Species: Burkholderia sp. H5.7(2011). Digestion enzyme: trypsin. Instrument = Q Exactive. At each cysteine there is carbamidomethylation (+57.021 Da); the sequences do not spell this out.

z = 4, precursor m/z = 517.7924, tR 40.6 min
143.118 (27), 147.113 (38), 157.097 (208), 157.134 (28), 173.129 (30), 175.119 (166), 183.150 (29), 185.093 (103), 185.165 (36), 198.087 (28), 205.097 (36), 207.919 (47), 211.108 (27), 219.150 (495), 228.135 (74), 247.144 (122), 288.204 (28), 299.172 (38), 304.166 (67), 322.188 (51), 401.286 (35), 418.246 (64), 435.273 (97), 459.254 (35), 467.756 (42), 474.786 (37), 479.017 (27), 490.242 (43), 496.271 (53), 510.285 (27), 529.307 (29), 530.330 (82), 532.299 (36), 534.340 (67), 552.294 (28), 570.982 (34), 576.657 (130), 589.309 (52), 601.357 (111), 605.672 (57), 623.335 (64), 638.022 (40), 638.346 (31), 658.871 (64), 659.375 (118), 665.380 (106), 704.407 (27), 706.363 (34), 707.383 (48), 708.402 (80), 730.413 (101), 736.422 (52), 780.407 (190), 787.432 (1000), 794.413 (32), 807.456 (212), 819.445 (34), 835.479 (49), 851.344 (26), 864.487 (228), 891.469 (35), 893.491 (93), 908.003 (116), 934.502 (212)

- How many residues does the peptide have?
  It contains 18 residues.

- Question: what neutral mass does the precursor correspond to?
  With 1.00728 as the proton mass, (m/z − 1.00728) × 4 = 2067.140 Da.

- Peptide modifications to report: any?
  No, there is none to report.

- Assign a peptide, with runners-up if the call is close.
  GVPSPVREPQKIDMVIFR (99%)

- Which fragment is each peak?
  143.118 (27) ?, 147.113 (38) ?, 157.097 (208) b2, 157.134 (28) ?, 173.129 (30) ?, 175.119 (166) y1, 183.150 (29) ?, 185.093 (103) ?, 185.165 (36) ?, 198.087 (28) ?, 205.097 (36) ?, 207.919 (47) ?, 211.108 (27) ?, 219.150 (495) ?, 228.135 (74) ?, 247.144 (122) ?, 288.204 (28) ?, 299.172 (38) ?, 304.166 (67) ?, 322.188 (51) y2, 401.286 (35) ?, 418.246 (64) y3-NH3, 435.273 (97) y3, 459.254 (35) y11+++, 467.756 (42) ?, 474.786 (37) ?, 479.017 (27) ?, 490.242 (43) ?, 496.271 (53) ?, 510.285 (27) ?, 529.307 (29) ?, 530.330 (82) ?, 532.299 (36) ?, 534.340 (67) y4, 552.294 (28) ?, 570.982 (34) ?, 576.657 (130) y14+++, 589.309 (52) ?, 601.357 (111) ?, 605.672 (57) y15+++, 623.335 (64) ?, 638.022 (40) y16+++, 638.346 (31) ?, 658.871 (64) ?, 659.375 (118) ?, 665.380 (106) y5, 704.407 (27) ?, 706.363 (34) ?, 707.383 (48) internal-PVREPQ, 708.402 (80) ?, 730.413 (101) ?, 736.422 (52) ?, 780.407 (190) y6, 787.432 (1000) ?, 794.413 (32) ?, 807.456 (212) ?, 819.445 (34) ?, 835.479 (49) ?, 851.344 (26) ?, 864.487 (228) y14++, 891.469 (35) ?, 893.491 (93) y7, 908.003 (116) y15++, 934.502 (212) ?

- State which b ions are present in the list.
  b2.

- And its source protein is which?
  Isocitrate dehydrogenase [NADP] (VL15_38600, A0A0J5VW45, Burkholderia cepacia), residues 138 to 155; the same sequence is also encoded elsewhere (other genes: 8).